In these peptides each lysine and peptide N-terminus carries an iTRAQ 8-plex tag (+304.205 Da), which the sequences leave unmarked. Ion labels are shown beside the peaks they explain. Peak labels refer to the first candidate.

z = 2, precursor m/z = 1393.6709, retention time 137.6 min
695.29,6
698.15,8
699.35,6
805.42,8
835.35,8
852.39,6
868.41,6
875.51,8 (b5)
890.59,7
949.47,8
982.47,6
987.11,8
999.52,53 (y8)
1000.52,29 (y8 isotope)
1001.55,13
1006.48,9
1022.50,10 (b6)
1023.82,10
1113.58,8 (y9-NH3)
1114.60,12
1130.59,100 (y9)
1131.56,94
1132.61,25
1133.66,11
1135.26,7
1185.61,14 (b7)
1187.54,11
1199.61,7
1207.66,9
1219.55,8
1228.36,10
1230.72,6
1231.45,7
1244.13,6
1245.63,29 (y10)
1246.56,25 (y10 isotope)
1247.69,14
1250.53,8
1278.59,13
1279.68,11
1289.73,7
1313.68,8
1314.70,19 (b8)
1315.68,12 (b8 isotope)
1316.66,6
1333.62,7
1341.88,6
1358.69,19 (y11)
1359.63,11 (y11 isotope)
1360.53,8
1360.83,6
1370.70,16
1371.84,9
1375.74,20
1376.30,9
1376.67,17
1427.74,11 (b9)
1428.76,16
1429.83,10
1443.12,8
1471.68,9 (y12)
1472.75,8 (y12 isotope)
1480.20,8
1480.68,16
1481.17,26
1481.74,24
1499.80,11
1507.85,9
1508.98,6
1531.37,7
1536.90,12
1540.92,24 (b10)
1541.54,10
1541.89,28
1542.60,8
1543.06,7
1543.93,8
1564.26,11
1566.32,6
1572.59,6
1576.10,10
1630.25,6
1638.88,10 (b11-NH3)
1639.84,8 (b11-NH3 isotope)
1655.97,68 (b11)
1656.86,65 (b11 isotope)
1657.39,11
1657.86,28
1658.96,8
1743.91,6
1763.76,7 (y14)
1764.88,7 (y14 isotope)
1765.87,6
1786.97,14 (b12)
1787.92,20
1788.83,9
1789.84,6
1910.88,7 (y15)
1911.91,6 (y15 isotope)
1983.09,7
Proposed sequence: EQQNAFYEILN[Deamidated]MPNLNEEQR picked at isotope +1 (confidence 70%); or EQQNAFYEILN[Deamidated]MPNLN[Deamidated]EEQR (confidence 5%); or EQQNAFYEILN[Deamidated]MPNLNEEQ[Deamidated]R (confidence 5%)
From protein: Immunoglobulin G-binding protein A (spa, P38507); Position in protein: 161-180; Protein's organism: Staphylococcus aureus; Measured neutral mass: 2785.327 Da (M+1 peak)

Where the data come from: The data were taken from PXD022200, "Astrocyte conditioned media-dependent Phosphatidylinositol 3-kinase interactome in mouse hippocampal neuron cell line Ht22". Sample origin: Mus musculus. The study asks which proteins bind neuronal PI3K in response to astrocyte-secreted signals. Sample conditions: strain: Ht22; material: cells; extract: PI3K p85 immunoprecipitate; mixed channels: astrocyte conditioned media x3, cell-free media x3, blocking-peptide negative control. Proteins were proteolysed with trypsin. Setup: Orbitrap Fusion, CID. Fragment tolerance: 0.5 m/z.